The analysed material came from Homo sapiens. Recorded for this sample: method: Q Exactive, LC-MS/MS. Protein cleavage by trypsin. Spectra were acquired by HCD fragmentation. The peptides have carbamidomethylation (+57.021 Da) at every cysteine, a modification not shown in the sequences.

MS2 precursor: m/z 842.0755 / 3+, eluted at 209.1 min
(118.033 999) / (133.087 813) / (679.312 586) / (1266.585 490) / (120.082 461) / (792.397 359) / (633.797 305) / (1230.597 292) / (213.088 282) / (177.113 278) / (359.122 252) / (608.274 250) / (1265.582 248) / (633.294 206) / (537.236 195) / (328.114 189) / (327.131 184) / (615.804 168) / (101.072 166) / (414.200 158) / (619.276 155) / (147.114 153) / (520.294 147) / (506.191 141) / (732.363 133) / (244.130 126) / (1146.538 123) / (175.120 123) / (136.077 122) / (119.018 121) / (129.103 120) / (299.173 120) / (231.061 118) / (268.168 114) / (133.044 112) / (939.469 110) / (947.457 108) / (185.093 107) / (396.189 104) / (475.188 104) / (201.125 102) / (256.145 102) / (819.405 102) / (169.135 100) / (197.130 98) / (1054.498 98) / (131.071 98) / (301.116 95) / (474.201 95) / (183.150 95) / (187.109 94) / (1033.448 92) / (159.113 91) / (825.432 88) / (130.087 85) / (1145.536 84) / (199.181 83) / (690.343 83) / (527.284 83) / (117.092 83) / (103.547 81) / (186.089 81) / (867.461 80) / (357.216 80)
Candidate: DDQFLLDGQLLPDN[Deamidated]FIAACTEK (0.60) / DDQFLLDGQ[Deamidated]LLPDNFIAACTEK (0.40)
Same sequence; the site is what is uncertain.
Neutral mass: 2523.205 Da
Fragment matches, assuming the first:
ion	m/z
imm Q	101.072
imm F	120.082
y1-H2O	129.103
y1-NH3	130.087
imm C(cam)	133.044
y1	147.114
b2	231.061
internal GQL	299.173
internal DGQ	301.116
internal PDN[Deamidated]	328.114
b3	359.122
internal LDGQ	414.200
internal PDN[Deamidated]F	475.188
b4	506.191
y4	537.236
y5	608.274
b5	619.276
y11++	633.797
y6	679.312
y12++	690.343
b6	732.363
y7	792.397
y8	939.469
y9	1054.498
y11	1266.585